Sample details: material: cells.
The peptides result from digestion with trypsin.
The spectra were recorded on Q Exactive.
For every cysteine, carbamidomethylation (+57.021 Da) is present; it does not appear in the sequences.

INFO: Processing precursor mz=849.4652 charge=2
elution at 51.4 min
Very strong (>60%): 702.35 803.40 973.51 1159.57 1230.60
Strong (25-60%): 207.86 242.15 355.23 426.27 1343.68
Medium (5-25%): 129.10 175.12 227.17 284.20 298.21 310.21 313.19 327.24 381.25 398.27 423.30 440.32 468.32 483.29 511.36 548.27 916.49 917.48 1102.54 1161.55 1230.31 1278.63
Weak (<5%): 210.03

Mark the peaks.
- 175.12: y1
- 702.35: y7
- 803.40: y8
- 916.49: y9
- 973.51: y10
- 1102.54: y11
- 1159.57: y12
- 1230.60: y13
- 1343.68: y14
- 242.15: b3
- 355.23: b4
- 468.32: b5
- 327.24: a4
- 440.32: a5
- 227.17: internal IL
- 284.20: internal GIL
- 298.21: internal LLA

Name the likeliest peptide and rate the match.
AGILLAGEGLTPSSQGAR (prob. 0.99)

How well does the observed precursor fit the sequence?
Calculation gives m/z 849.4627, hence an error of +3.0 ppm.